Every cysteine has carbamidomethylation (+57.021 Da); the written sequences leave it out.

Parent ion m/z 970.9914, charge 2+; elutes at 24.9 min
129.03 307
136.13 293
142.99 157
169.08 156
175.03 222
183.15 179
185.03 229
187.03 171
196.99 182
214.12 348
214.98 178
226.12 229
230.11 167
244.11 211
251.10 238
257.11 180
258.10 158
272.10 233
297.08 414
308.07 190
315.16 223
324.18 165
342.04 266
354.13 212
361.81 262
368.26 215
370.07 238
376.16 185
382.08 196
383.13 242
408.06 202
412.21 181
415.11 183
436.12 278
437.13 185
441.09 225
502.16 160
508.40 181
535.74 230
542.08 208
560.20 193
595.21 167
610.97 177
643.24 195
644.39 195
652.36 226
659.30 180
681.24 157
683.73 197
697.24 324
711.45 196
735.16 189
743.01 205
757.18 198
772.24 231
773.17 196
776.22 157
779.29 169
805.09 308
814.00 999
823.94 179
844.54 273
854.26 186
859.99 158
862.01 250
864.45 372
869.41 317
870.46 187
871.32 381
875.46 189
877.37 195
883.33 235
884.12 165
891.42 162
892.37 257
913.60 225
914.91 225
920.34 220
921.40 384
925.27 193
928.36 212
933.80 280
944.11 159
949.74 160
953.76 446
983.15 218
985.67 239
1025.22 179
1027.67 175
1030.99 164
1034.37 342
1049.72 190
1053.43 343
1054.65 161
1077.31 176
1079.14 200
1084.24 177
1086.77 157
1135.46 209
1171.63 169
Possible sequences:
1. AAATPLMNSNVVEDINGPK (prob. 99%)
PTMs: none; Elemental formula: C82H137N23O29S; Monoisotopic mass: 1939.9673 Da; Error: +0.5 ppm; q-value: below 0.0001; Source protein: EG:BACR25B3.9 protein (Klp3A, Q9XZ29); Stretches of unproven order: L6-N8, S9-V11, D14-I15, N16-G17, P18-K19
Fragment matches: 129.03 y1-H2O, 142.99 b2, 214.12 b3, 226.12 y2-H2O, 244.11 y2, 297.08 b4-H2O, 315.16 b4, 412.21 b5, 415.11 y4, 643.24 y6, 772.24 y7, 814.00 y15++, 864.45 y16++, 871.32 y8, 1171.63 y11

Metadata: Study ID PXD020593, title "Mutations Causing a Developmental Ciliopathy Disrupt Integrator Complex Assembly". Organisms in this study: Drosophila melanogaster and Homo sapiens. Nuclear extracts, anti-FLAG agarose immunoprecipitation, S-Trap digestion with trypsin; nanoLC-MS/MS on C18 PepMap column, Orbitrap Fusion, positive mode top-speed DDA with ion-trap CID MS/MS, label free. Sample details: strain: S2. Proteins were subjected to digestion with trypsin. Run on Orbitrap Fusion. Fragment tolerance: 0.5 m/z.